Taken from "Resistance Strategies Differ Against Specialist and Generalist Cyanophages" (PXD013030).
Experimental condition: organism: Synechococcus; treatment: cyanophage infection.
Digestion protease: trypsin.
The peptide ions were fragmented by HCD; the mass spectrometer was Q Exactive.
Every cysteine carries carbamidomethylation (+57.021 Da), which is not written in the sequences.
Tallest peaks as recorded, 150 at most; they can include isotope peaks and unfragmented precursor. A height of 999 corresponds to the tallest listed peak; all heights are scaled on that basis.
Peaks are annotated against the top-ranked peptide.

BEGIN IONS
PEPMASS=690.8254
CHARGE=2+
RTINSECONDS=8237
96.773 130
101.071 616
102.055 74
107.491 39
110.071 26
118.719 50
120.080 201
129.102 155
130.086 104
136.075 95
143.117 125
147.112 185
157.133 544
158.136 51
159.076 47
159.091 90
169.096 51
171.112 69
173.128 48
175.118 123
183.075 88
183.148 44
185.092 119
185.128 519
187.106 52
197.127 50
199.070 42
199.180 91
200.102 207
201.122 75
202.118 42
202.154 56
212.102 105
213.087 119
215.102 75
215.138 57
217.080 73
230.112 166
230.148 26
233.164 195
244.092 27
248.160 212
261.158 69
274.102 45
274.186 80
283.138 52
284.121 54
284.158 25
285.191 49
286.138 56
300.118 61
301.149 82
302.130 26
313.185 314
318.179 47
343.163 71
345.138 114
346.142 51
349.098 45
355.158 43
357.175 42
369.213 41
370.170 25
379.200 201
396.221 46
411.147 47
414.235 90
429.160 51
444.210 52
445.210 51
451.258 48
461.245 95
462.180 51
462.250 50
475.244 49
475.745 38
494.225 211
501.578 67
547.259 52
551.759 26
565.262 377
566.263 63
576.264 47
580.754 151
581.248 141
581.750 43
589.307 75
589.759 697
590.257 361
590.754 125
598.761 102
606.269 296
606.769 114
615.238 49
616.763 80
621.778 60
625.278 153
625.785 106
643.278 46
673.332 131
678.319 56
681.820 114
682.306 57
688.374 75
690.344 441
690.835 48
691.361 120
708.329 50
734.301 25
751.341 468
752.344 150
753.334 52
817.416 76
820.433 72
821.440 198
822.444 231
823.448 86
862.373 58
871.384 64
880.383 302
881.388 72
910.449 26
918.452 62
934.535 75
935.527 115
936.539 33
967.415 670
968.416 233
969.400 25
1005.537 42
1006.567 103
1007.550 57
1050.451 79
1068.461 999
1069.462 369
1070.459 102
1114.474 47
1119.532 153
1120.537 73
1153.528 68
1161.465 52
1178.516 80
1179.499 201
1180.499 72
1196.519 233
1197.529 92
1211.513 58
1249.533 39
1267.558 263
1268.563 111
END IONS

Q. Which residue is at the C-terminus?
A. Residue: lysine (K).

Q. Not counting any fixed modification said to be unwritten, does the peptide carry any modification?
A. No, none to report.

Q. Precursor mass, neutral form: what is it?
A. Using (m/z − 1.00728) × 2, the mass is 1379.636 Da.

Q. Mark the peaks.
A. 101.07 [immonium Q] | 102.06 [immonium E] | 129.10 [y1-H2O] | 130.09 [y1-NH3] | 147.11 [y1] | 157.13 [a2] | 158.14 [a2 iso1] | 159.09 [immonium W] | 185.13 [b2] | 199.07 [int. SE-H2O] | 200.10 [int. AQ] | 202.12 [int. QT-CO] | 212.10 [int. QT-H2O] | 217.08 [int. SE] | 230.11 [int. QT] | 230.15 [y2-H2O] | 248.16 [y2] | 283.14 [int. AQT-H2O] | 285.19 [a3] | 301.15 [int. AQT] | 313.19 [b3] | 379.20 [y3] | 396.22 [b4-H2O] | 414.24 [b4] | 494.23 [y4] | 565.26 [y5] | 566.26 [y5 iso1] | 589.76 [y10-H2O++] | 590.26 [y10-H2O++ iso1] | 590.75 [y10-H2O++ iso2] | 598.76 [y10++] | 625.28 [y11-H2O++] | 625.79 [y11-H2O++ iso1] | 681.82 [precursor-H2O++] | 682.31 [precursor-NH3++] | 751.34 [y6] | 752.34 [y6 iso1] | 862.37 [y7-H2O] | 880.38 [y7] | 881.39 [y7 iso1] | 967.42 [y8] | 968.42 [y8 iso1] | 1050.45 [y9-H2O] | 1068.46 [y9] | 1069.46 [y9 iso1] | 1070.46 [y9 iso2] | 1178.52 [y10-H2O] | 1179.50 [y10-NH3] | 1180.50 [y10-NH3 iso1] | 1196.52 [y10] | 1197.53 [y10 iso1] | 1267.56 [y11] | 1268.56 [y11 iso1]

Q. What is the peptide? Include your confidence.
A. IAQTSEWADMTK 0.99